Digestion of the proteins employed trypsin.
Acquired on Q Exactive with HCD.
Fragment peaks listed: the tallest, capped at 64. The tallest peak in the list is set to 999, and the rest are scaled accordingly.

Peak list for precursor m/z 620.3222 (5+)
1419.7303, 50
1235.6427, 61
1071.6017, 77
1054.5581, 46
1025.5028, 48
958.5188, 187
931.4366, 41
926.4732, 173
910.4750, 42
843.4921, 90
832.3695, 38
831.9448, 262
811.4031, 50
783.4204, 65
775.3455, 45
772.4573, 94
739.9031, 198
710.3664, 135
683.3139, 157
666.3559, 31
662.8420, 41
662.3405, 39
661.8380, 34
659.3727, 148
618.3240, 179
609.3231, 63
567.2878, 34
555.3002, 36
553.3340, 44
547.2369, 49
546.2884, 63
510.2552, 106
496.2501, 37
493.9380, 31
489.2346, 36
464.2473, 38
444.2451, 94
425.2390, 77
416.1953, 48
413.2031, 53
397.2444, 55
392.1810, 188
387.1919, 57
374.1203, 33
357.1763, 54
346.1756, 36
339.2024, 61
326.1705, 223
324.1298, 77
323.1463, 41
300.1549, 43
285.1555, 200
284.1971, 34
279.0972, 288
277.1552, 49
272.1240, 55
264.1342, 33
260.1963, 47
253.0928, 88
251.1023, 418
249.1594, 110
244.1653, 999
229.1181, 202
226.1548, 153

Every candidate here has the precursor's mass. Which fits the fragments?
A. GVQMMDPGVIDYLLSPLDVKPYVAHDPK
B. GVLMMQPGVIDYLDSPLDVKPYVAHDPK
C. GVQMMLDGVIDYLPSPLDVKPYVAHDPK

C: GVQMMLDGVIDYLPSPLDVKPYVAHDPK. Matched b and y ions by option: 11 for A, 8 for B and 15 for C.

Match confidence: 99%
Assignments: 244.1653 = y_2, 496.2501 = y_4, 567.2878 = y_5, 666.3559 = y_6, 926.4732 = y_8, 1054.5581 = y_9, 739.9031 = y_13^2, 783.4204 = y_14^2, 831.9448 = y_15^2, 285.1555 = b_3, 416.1953 = b_4, 547.2369 = b_5, 775.3455 = b_7, 832.3695 = b_8, 931.4366 = b_9, 226.1548 = y_2-18, 811.4031 = y_7-18, 272.1240 = internal DGV, 324.1298 = internal AHD, 326.1705 = internal PLD, 392.1810 = internal IDY, 413.2031 = internal SPLD, 425.2390 = internal PLDV, 489.2346 = internal DYLP, 510.2552 = internal PSPLD, 553.3340 = internal PLDVK, 609.3231 = internal PSPLDV, 683.3139 = internal PYVAHD